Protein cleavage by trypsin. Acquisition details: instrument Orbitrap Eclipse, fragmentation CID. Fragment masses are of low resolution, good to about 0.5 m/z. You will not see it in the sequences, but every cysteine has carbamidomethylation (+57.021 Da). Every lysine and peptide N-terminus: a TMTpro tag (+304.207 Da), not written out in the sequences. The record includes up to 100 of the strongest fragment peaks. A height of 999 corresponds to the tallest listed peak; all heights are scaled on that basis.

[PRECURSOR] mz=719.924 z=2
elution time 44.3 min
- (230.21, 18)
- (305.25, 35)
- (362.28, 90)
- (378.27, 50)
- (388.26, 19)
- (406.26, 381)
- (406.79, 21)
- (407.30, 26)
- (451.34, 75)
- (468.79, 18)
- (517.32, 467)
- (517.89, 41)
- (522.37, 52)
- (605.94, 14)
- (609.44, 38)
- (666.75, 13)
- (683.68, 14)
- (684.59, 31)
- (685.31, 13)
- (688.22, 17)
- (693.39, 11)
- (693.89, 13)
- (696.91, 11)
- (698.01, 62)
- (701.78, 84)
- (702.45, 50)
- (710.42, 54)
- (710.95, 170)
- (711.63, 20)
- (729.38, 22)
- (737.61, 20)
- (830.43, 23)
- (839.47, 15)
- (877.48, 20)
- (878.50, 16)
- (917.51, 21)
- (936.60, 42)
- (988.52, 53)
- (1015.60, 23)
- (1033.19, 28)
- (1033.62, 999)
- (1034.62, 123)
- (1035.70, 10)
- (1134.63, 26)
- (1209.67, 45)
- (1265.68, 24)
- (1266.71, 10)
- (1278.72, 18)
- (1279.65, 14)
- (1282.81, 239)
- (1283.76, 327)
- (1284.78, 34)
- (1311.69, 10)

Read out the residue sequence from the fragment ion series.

The uncharged mass of the precursor at m/z 719.924 (2+) is 1437.833 Da.

y ladder from the C-terminus, baseline water + proton = 19.018:
y1 451.34: +432.32 = K(+304.21)
y2 522.37: +71.03 = A
y3 609.44: +87.07 = S
y4 710.42: +100.98 = T
y6 936.60: +226.18 = a gap (could be E + P, or L/I + L/I, in either order)
y7 1033.62: +97.02 = P
Remainder from the last y ion to MH+: 405.22 = T with the terminal +304.21

For the b series, read from the N-terminus and start from a proton (1.007):
b1 406.26: +405.25 = T with the terminal +304.21
b 729.38: +323.12 = a gap (could be C(+57.02) + Y, or H + W, in either order)
b 830.43: +101.05 = T
b 917.51: +87.08 = S
b 988.52: +71.01 = A
Last b ion to whole peptide (MH+, less water): 432.31 = K(+304.21)

Sequence with mass gaps: TP(226.18 Da)TSAK.

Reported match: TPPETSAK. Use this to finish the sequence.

- PE: calculated 226.095, observed 226.18
Peptide mass: 1437.832 Da (calculated).

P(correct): 0.99
Marked peaks: y7 1033.62; y7++ 517.32; b1 406.26; precursor-H2O++ 710.95; y7 iso1 1034.62; y1 451.34; y4 710.42; b7 988.52; y2 522.37; a1 378.27; y6 936.60; y3 609.44; y7-H2O 1015.60; b5 830.43; b4 729.38; b6 917.51